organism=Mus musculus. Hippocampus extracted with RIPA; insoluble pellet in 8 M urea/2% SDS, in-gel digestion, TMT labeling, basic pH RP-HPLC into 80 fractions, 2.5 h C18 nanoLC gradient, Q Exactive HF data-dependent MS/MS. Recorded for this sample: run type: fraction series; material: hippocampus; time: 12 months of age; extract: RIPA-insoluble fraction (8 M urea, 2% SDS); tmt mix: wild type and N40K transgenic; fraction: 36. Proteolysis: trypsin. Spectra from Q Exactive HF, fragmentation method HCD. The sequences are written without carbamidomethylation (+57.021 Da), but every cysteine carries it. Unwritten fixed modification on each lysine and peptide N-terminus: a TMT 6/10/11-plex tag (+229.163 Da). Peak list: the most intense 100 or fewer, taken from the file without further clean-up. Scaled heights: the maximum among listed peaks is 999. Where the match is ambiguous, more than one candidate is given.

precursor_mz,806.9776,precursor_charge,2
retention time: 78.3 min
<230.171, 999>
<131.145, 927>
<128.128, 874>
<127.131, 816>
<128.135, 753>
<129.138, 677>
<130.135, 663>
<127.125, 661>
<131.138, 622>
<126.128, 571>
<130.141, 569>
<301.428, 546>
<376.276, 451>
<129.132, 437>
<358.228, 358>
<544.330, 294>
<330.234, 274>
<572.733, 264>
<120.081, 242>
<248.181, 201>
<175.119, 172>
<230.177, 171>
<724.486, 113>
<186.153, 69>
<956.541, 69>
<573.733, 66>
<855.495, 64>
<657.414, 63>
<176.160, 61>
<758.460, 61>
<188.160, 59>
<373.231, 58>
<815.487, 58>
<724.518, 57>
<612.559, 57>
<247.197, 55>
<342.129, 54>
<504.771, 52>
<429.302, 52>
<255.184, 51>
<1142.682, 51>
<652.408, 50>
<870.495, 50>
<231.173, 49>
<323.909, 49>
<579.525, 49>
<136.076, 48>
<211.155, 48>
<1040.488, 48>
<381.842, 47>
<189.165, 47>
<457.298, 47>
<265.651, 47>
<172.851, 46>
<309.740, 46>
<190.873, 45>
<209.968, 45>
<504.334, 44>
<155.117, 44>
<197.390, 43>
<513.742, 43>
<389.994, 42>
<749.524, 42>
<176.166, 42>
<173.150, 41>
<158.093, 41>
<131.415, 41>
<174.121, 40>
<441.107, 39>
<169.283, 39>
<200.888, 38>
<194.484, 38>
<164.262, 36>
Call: QVSITGFFQK (secure, 99%)
Mods: only the fixed ones
Elemental formula: C70[13C]8H123N15[15N]2O19
Precursor mass error: +1.0 ppm
Explained intensity: 76%
Bond coverage: 8 of 9
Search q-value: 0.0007
Protein's organism: Mus musculus
Precursor neutral mass: 1611.941 Da
Residues the ladder does not order: none
Fragment annotation: 376.276 -> y1 | 504.334 -> y2 | 855.495 -> y5 | 956.541 -> y6 | 358.228 -> b1 | 457.298 -> b2 | 544.330 -> b3 | 657.414 -> b4 | 758.460 -> b5 | 815.487 -> b6 | 330.234 -> a1 | 429.302 -> a2 | 120.081 -> imm F | 230.171 -> tag ion | 126.128 -> tag reporter | 127.125 -> tag reporter | 127.131 -> tag reporter | 128.128 -> tag reporter | 128.135 -> tag reporter | 129.132 -> tag reporter | 129.138 -> tag reporter | 130.135 -> tag reporter | 130.141 -> tag reporter | 131.138 -> tag reporter | 131.145 -> tag reporter | 231.173 -> tag ion M+1